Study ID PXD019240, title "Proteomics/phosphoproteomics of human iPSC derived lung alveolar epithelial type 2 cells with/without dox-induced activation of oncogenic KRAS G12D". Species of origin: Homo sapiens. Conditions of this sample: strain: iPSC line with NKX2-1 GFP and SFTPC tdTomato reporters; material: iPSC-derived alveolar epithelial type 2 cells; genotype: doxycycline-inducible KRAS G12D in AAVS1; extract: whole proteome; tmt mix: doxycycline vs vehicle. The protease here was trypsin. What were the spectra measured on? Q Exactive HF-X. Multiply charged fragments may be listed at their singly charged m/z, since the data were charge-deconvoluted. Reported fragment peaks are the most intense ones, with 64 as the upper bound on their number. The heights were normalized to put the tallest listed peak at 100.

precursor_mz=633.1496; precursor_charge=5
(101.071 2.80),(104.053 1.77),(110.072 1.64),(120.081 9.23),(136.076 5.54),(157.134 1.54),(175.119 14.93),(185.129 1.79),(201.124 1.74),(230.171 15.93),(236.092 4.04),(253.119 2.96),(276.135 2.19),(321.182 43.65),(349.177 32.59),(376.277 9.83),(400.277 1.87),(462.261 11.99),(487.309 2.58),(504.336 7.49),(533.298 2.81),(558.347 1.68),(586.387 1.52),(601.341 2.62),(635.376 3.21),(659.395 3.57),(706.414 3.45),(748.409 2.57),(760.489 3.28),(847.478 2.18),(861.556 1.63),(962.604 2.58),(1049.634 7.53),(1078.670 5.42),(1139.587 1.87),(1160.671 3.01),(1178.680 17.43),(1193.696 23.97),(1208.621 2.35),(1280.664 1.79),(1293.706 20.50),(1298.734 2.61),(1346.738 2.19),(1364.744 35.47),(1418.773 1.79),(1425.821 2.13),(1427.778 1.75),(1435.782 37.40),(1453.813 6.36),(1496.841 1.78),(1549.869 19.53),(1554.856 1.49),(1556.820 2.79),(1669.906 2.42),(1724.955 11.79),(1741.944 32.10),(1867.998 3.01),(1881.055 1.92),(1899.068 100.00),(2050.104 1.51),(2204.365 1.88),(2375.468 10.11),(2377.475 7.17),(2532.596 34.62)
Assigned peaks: imm(Q) (101.07), imm(M) (104.05), imm(F) (120.08), imm(Y) (136.08), tag ion (230.17), y1 (376.28), b2 (400.28), y2-NH3 (487.31), y2 (504.34), b4 (558.35), y3 (635.38), y4 (706.41), b6 (1078.67), b7 (1193.70), y18-H2O++ (1293.71), a9 (1425.82), b9 (1453.81), b10 (1554.86), b13 (1868.00), b15-H2O (2050.10)
First choice: (+229.16)-AVTGYK(+229.16)DPYTGQQISLFQAMQK(+229.16), probability 99%
Elemental formula: C135[13C]12H232N31[15N]3O40S
Calculated mass: 3160.7199 Da
Error: -2.6 ppm
Share of listed intensity explained: 21%
Backbone bonds with an ion: 11 of 21
Protein: Plectin (PLEC, Q15149)
Protein's organism: Homo sapiens
Precursor neutral mass: 3160.712 Da
Residues whose order the peaks leave open: A1-V2, T3-G4, Y5-K6, P8-Y9, G11-Q13, I14-Q18